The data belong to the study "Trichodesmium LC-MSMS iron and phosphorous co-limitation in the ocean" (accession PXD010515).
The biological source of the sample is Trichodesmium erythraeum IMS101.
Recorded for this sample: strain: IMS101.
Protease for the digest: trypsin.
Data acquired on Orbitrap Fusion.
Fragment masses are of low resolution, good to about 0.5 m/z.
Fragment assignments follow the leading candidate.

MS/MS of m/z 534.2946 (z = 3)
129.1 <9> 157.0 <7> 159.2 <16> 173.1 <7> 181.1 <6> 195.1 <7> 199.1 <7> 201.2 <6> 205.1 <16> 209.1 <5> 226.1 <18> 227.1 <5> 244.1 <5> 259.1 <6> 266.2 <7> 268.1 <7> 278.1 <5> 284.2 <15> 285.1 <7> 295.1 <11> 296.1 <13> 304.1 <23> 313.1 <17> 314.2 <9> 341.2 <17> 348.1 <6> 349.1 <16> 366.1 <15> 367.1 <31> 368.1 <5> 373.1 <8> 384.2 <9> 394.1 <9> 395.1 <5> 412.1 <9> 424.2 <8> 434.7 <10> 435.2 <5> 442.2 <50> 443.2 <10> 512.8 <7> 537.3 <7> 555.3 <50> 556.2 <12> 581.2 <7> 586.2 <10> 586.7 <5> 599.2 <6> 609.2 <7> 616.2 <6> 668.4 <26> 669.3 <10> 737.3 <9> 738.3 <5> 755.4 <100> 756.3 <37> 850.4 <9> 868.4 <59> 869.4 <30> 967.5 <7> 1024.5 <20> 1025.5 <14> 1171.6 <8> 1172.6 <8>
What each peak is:
y1-H2O	129.1
b2-H2O	226.1
b2	244.1
y2-H2O	266.2
y5++	278.1
y2	284.2
b3-H2O	313.1
y3	341.2
b7++	367.1
b4-H2O	412.1
y8++	434.7
y4	442.2
y4 isotope	443.2
y10++	512.8
y5-H2O	537.3
y5	555.3
y5 isotope	556.2
y11++	586.2
b6-H2O	616.2
y6	668.4
y6 isotope	669.3
y7-H2O	737.3
y7	755.4
y7 isotope	756.3
y8-H2O	850.4
y8	868.4
y8 isotope	869.4
y9	967.5
y10	1024.5
y10 isotope	1025.5
y11	1171.6
y11 isotope	1172.6
First choice: ENSVFGVLSLITGHK 0.99
Monoisotopic mass: 1599.8621 Da
Precursor error: -0.1 ppm
Share of listed intensity explained: 70%
Bond coverage: 11 of 14
Measured neutral mass: 1599.862 Da